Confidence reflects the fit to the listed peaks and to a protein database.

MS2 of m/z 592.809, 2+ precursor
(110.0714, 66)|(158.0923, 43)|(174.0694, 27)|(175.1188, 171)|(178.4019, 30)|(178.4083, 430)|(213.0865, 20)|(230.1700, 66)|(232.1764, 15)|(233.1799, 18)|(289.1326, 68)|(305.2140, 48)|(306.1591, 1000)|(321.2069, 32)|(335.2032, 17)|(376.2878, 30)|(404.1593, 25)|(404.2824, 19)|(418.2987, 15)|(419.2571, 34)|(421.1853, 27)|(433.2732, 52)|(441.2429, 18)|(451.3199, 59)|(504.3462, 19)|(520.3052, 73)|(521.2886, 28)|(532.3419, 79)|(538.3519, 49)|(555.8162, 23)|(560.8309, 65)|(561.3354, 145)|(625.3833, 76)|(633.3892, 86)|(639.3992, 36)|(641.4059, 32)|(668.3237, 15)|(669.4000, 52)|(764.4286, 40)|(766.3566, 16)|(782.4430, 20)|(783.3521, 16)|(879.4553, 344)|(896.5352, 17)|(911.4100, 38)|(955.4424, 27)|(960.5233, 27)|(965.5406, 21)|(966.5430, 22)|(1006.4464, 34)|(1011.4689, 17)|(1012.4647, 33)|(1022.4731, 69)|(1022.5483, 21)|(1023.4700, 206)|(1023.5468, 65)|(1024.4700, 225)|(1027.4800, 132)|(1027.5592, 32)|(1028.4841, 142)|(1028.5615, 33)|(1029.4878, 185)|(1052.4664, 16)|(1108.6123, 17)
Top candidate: (tmtpro)-NTLMDMR - 0.99
Mods: a TMTpro tag on the N-terminus; Elemental formula: C42[13C]7H86N12[15N]2O15S2; Bond coverage: 6 of 6; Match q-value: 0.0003; Protein's organism: Homo sapiens; Precursor neutral mass: 1183.603 Da
Fragment matches:
- 175.12: y1
- 306.16: y2
- 421.19: y3
- 766.36: y6
- 419.26: b1
- 520.31: b2
- 633.39: b3
- 764.43: b4
- 879.46: b5
- 158.09: y1-NH3
- 289.13: y2-NH3
- 404.16: y3-NH3
- 305.21: intact tag

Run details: Species of origin: Homo sapiens. Protein digestion was performed with trypsin. These are HCD spectra acquired on Orbitrap Fusion Lumos.